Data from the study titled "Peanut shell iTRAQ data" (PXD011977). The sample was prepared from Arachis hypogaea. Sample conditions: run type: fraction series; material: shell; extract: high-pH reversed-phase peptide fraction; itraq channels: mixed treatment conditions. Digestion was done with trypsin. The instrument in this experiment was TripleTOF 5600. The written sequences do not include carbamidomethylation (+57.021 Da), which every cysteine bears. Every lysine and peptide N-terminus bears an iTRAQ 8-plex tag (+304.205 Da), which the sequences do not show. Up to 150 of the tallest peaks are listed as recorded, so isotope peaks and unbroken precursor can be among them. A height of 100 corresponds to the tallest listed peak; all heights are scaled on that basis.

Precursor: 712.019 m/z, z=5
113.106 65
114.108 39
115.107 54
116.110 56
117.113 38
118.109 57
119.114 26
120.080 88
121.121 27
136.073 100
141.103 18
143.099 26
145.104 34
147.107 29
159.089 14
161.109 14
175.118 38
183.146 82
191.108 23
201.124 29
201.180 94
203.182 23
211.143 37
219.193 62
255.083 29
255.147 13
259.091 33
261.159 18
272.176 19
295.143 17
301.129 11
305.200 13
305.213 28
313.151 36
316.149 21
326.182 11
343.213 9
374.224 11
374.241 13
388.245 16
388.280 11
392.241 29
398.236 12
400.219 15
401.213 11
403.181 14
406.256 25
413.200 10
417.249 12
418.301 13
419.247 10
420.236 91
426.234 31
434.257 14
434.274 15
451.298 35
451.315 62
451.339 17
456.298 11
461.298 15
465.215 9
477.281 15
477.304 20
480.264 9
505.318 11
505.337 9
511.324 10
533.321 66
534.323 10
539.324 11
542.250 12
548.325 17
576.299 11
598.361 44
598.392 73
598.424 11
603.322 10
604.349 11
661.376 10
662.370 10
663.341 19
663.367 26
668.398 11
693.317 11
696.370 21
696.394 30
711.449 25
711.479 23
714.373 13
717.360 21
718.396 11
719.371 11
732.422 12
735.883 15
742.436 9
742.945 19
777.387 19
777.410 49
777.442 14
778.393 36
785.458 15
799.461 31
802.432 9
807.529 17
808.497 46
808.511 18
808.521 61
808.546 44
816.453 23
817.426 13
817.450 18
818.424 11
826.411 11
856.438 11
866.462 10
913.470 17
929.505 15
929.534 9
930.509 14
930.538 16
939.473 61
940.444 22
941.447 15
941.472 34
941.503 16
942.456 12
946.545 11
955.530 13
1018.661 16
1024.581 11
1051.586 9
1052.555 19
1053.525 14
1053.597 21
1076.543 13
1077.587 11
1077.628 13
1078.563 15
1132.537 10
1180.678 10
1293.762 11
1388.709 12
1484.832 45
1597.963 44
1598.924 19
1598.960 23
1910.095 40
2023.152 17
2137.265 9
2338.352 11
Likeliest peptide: DLYEGGIKLPTNILSDLSPIPLFK
Probability correct: 0.99
Elemental formula: C145[13C]21H271N36[15N]3O45
Matched intensity: 39%
Order not shown by the fragments: E4-G6, P10-N12, L14-D16, L17-S18, P21-L22
Peak annotations:
reporter ion 113.106
reporter ion 114.108
reporter ion 115.107
reporter ion 116.110
reporter ion 117.113
reporter ion 118.109
reporter ion 119.114
reporter ion 121.121
imm(Y) 136.073
whole tag 305.213
internal PTN 313.151
internal LSD 316.149
a1 392.241
internal SDLS 403.181
internal DLSP 413.200
b1 420.236
internal LPTN 426.234
y1 451.315
y5^2+ 461.298
a2 505.337
b2 533.321
b2 isotope 534.323
y2 598.392
a3 668.398
b3 696.394
b8^2+ 742.945
b9^2+ 799.461
y4 808.521
b6 939.473
b12-H2O^2+ 946.545
b12^2+ 955.530
y6 1018.661
b7 1052.555
b8 1484.832
b9 1597.963
b9 isotope 1598.960
b12 1910.095
b13 2023.152
b16 2338.352